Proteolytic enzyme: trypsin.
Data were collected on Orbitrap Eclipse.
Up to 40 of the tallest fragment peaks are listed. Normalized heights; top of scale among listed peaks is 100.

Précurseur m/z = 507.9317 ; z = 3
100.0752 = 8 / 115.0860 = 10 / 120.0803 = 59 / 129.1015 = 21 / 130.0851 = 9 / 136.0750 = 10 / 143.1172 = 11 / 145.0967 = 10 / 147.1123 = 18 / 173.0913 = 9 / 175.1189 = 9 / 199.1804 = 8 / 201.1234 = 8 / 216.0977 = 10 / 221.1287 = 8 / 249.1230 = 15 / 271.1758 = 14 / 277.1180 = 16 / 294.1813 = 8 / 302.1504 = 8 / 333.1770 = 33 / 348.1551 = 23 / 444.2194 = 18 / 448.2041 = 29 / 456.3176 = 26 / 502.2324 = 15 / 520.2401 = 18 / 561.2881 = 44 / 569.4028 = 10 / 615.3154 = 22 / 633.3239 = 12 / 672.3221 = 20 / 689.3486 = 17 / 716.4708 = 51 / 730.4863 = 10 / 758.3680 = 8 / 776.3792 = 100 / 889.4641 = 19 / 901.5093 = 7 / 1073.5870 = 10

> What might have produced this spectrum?
ATFEALISQLDGEK
Match confidence: 99%

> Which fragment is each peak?
147.1123 y1, 333.1770 y3, 448.2041 y4, 561.2881 y5, 689.3486 y6, 776.3792 y7, 889.4641 y8, 1073.5870 y10, 173.0913 b2, 520.2401 b5, 633.3239 b6, 129.1015 y1-H2O, 130.0851 y1-NH3, 672.3221 y6-NH3, 758.3680 y7-H2O, 302.1504 b3-H2O, 502.2324 b5-H2O, 615.3154 b6-H2O, 145.0967 a2, 201.1234 internal IS, 216.0977 internal SQ, 221.1287 internal TF-CO, 249.1230 internal TF, 277.1180 internal FE, 348.1551 internal FEA, 120.0803 imm F

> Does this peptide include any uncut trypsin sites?
No.

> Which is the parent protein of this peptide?
ATP-dependent zinc metalloprotease FTSH 12 (KIW84_044279, A0A9D4XHG0, Pisum sativum), residues 591 to 604.

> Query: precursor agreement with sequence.
The m/z calculates to 507.9314, so the error is +0.7 ppm.

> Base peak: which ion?
Peak at m/z 776.3792, assigned y7: the last 7 residues (SQLDGEK), charge 1+.